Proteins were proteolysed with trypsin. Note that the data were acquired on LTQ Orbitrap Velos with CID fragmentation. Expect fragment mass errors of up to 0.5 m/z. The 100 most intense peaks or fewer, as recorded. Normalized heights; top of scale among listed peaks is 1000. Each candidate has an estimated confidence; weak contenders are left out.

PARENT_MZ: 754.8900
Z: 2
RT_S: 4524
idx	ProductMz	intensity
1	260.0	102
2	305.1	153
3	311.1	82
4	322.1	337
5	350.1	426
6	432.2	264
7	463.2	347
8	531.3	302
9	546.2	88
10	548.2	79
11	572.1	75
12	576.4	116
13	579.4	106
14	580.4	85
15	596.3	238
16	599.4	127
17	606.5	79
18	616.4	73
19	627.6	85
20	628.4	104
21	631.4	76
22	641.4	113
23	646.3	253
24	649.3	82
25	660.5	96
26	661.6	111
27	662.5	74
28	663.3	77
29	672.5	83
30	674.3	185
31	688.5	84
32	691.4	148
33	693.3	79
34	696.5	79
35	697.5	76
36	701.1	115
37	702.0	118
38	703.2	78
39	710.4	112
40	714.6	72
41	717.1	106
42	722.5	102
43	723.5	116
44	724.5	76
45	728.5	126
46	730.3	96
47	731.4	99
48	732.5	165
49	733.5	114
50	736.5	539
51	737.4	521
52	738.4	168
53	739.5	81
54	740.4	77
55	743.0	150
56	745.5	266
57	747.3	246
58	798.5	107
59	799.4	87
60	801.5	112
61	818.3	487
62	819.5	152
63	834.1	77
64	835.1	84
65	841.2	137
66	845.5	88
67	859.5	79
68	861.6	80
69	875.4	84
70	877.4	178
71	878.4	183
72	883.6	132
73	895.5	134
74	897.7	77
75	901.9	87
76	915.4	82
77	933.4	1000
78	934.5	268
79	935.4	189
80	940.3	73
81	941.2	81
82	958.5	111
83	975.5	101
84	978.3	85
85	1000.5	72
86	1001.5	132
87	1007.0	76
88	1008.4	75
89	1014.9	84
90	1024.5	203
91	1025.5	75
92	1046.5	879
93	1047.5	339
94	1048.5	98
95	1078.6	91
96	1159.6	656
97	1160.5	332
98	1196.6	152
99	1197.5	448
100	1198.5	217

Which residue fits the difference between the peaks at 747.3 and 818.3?
For a gap of 71.0, the match is alanine (A), with residue mass 71.0.

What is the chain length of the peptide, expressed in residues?
Residues: 13.

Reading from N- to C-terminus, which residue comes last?
Arginine [R].

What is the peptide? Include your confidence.
1. WYIIDATDVSLGR	firm

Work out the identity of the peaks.
322.1 a2+
350.1 b2+
432.2 y4+
463.2 b3+
531.3 y5+
548.2 a4+
576.4 b4+
646.3 y6+
663.3 a5+
691.4 b5+
730.3 y7-NH3+
747.3 y7+
818.3 y8+
819.5 y8+ iso1
845.5 b7-H2O+
915.4 y9-H2O+
933.4 y9+
934.5 y9+ iso1
1046.5 y10+
1047.5 y10+ iso1
1159.6 y11+
1160.5 y11+ iso1